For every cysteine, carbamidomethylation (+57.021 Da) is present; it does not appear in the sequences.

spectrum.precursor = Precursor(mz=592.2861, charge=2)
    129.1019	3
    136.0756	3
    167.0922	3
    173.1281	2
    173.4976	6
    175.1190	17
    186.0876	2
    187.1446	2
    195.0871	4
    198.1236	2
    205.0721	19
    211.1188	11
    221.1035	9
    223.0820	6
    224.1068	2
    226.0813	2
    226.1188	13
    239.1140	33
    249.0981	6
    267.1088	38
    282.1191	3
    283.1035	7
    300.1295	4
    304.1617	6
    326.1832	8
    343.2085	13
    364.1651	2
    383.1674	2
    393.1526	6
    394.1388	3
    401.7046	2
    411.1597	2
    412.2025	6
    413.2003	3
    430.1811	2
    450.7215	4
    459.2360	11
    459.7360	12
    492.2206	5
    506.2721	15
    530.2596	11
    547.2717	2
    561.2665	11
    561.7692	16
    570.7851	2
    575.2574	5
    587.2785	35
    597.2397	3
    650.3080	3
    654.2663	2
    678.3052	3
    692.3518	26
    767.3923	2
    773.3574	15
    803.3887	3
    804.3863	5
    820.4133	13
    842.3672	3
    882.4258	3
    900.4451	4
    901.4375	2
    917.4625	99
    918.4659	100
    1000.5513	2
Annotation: y1 (175.12), y3 (343.21), y4 (506.27), y5 (692.35), y6 (820.41), y7 (917.46), y7(2+) (459.24), b2 (267.11), b3 (364.17), b4 (492.22), b5 (678.31), y3-NH3 (326.18), y6-NH3 (803.39), y7-NH3 (900.45), y7-NH3(2+) (450.72), b2-H2O (249.10), a2 (239.11), a5 (650.31), internal PQ-CO (198.12), internal PQ (226.12), internal PQWY (575.26), imm. Y (136.08), y7(2+) isotope (459.74), y7 isotope (918.47)
Peptide: [Formyl]-THPQWYPAR 75%; or T[Formyl]HPQWYPAR 10%; or anything else 15%
Too few site-determining ions to place the modification firmly.
Source protein: Very-long-chain enoyl-CoA reductase (Tecr, Q9CY27); Taxon: Mus musculus

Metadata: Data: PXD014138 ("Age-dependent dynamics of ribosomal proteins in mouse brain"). Species: Mus musculus. The protein sample was treated with trypsin for digestion. Instrument of acquisition: Orbitrap Fusion.